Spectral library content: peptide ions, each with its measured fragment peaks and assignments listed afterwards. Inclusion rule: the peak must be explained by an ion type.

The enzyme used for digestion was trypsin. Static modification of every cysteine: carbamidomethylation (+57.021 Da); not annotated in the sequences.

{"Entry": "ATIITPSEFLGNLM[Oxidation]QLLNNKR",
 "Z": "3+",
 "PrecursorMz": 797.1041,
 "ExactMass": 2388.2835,
 "peakList": [[173.092, 7.2, "b2"], [175.119, 5.9, "y1"], [199.181, 9.0, "int. II-CO"], [215.139, 9.3, "int. TI"], [227.175, 5.3, "int. II"], [268.165, 75.4, "b3-H2O"], [286.175, 18.4, "b3"], [328.222, 4.3, "int. TII"], [371.264, 8.4, "a4"], [399.258, 4.0, "b4"], [461.202, 8.9, "int. PSEF"], [531.300, 14.5, "y4"], [644.385, 14.9, "y5"], [896.982, 10.4, "y15^2"], [936.984, 17.9, "y16-NH3^2"], [945.497, 67.1, "y16^2"], [1052.553, 5.5, "y18^2"], [1316.710, 28.1, "y11"], [1429.795, 8.7, "y12"], [1825.992, 100.0, "y16-CH4SO"], [1927.036, 41.9, "y17-CH4SO"], [1991.044, 79.8, "y17"]]}
Estimated probability: 99%

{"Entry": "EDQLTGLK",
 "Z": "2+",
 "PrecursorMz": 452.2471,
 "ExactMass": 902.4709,
 "peakList": [[227.070, 64.8, "b2-H2O"], [260.205, 33.0, "y2"], [272.167, 14.0, "int. LTG"], [317.224, 87.1, "y3"], [321.214, 11.3, "y6-H2O^2"], [355.127, 44.4, "b3-H2O"], [373.141, 7.8, "b3"], [385.250, 10.9, "int. LTGL"], [400.255, 17.1, "y4-H2O"], [418.266, 100.0, "y4"], [513.344, 9.7, "y5-H2O"], [531.359, 71.2, "y5"], [641.406, 7.8, "y6-H2O"], [642.376, 39.6, "y6-NH3"], [659.422, 10.9, "y6"], [774.430, 12.4, "y7"]]}
Estimated probability: 95%